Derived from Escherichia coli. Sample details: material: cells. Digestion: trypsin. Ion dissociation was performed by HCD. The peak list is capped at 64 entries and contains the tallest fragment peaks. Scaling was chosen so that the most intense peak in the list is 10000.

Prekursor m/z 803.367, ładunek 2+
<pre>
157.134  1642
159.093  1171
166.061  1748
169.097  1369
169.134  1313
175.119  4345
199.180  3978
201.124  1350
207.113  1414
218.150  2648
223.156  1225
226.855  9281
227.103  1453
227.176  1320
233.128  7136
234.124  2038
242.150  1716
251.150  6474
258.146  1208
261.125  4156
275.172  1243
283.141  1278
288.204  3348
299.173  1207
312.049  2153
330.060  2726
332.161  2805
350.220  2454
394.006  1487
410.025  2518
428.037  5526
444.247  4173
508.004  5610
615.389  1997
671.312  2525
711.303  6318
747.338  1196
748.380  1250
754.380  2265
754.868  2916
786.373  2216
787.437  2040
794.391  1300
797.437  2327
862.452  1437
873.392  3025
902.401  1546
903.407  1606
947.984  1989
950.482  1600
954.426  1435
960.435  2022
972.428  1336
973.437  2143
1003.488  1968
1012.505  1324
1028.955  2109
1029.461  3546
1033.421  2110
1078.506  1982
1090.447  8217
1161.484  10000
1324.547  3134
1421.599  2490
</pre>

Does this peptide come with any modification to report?
Yes, carbamidomethylation on C7.

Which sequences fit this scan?
LAPYAGC(+57.02)AMGEYFR, 0.99

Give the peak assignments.
157.134 -> a2+; 175.119 -> y1+; 332.161 -> internal-APY; 671.312 -> y5+; 711.303 -> y12++; 873.392 -> y7+; 1033.421 -> y8+; 1090.447 -> y9+; 1161.484 -> y10+; 1324.547 -> y11+; 1421.599 -> y12+

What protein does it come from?
ATP synthase subunit alpha (atpA, P0ABB2), residues 237 to 250.

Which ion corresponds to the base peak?
The peak at m/z 1161.484 is the ion y10+, which here means the last 10 residues (AGCAMGEYFR), charge 1+.

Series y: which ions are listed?
y1, y5, y7, y8, y9, y10, y11 and y12.